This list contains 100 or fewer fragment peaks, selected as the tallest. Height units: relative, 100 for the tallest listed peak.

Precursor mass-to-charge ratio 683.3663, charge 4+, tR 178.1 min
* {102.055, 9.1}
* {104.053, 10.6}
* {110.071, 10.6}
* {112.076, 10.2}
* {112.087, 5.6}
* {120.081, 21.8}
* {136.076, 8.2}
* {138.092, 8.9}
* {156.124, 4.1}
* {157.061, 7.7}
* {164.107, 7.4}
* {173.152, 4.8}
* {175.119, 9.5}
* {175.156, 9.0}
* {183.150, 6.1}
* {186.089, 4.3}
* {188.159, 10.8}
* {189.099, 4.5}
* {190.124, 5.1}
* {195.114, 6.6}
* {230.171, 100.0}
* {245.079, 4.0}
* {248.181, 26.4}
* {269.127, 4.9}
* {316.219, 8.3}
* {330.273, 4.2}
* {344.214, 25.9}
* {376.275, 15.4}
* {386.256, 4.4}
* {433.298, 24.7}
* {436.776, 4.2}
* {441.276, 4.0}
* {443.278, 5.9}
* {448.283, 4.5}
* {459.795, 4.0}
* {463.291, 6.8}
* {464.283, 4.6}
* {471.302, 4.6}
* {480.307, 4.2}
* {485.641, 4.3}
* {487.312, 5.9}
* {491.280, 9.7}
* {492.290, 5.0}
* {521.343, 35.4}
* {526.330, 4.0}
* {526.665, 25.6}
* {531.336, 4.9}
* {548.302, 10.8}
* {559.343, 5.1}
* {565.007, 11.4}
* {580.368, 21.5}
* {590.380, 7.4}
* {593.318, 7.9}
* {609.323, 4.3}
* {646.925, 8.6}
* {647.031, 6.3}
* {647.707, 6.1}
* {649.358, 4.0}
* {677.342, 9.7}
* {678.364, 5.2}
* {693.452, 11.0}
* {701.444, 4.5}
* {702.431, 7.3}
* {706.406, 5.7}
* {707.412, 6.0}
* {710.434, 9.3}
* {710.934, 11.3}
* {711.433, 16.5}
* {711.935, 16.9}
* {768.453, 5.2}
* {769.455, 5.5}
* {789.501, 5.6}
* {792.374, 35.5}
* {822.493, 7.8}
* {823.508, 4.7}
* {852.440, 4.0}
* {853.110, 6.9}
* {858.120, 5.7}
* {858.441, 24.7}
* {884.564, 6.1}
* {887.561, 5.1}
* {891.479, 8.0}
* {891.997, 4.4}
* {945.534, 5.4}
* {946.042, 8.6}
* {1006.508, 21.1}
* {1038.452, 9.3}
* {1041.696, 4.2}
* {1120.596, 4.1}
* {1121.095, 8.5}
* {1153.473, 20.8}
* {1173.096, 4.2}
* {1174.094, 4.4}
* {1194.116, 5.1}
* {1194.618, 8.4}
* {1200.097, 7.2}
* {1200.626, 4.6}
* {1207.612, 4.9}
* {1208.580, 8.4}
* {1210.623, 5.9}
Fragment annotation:
- y1, 376.275
- y2, 433.298
- y3, 580.368
- y4, 693.452
- y5, 822.493
- y6++, 590.380
- y7++, 646.925
- y9++, 789.501
- y9+++, 526.665
- y10+++, 565.007
- y12+++, 647.031
- y15++, 1120.596
- y16++, 1194.116
- b1, 344.214
- b2, 491.280
- b3, 548.302
- b4, 677.342
- b5, 792.374
- b7, 1038.452
- b8, 1153.473
- a1, 316.219
- a2, 463.291
- E immonium, 102.055
- M immonium, 104.053
- R-NH3 immonium, 112.087
- F immonium, 120.081
- whole tag, 230.171
- y15++ isotope, 1121.095
- y16++ isotope, 1194.618
Top hit: [TMT6plex]-NFGEDMDDERLK[TMT6plex]ELFGK[TMT6plex] [very high, 99%]
Intensity explained: 46%
Bonds covered: 14 of 16
From protein: Polyadenylate-binding protein 1 (Pabpc1, P29341)
Position in protein: 197-213
Organism: Mus musculus
Neutral mass: 2729.436 Da

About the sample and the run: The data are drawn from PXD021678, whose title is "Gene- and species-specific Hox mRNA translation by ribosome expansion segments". The sample analysed here came from Mus musculus. The sample: strain: C3H/10T1/2; material: cell lysate; extract: 4xS1m aptamer RNA pulldown, RNase A eluate. The protease used was trypsin. Instrument: LTQ Orbitrap Elite (fragmentation by HCD).